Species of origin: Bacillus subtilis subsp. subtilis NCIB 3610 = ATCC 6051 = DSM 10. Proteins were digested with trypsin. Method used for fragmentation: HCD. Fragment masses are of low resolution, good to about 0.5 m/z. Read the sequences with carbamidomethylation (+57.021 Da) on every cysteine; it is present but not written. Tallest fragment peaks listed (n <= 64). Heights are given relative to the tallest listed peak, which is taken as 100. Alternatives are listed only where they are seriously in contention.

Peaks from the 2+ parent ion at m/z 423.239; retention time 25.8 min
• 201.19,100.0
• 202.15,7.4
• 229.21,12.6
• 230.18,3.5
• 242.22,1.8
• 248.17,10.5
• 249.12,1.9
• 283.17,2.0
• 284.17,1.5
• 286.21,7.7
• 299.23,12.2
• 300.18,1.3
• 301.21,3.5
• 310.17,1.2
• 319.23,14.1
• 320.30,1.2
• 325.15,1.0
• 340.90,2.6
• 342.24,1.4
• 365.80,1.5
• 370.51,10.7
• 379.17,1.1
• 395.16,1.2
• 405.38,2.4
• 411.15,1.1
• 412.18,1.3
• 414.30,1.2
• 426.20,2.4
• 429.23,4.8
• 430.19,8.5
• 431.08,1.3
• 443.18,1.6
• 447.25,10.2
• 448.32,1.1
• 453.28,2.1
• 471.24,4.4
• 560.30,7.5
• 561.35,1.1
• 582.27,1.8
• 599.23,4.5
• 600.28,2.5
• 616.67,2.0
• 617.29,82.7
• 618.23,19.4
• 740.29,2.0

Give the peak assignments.
  248.17 y2 +TK
  319.23 y3 +A
  447.25 y4 +Q
  560.30 y5 +L
  617.29 y6 +G
  229.21 b2 +DL
  286.21 b3 +G
  301.21 y3-H2O
  429.23 y4-H2O
  430.19 y4-NH3
  599.23 y6-H2O
  201.19 a2
  431.08 y4-NH3+i
  448.32 y4+i
  561.35 y5+i
  618.23 y6+i

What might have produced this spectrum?
DLGLQATK
Match confidence: confident

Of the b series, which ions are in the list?
b2 and b3.

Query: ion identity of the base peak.
You are looking at a2 at m/z 201.19, which corresponds to the first 2 residues (DL), charge 1+, minus CO.

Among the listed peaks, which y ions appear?
y2, y3, y4, y5 and y6.

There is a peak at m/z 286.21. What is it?
m/z 286.21 is b3: the first 3 residues (DLG), charge 1+.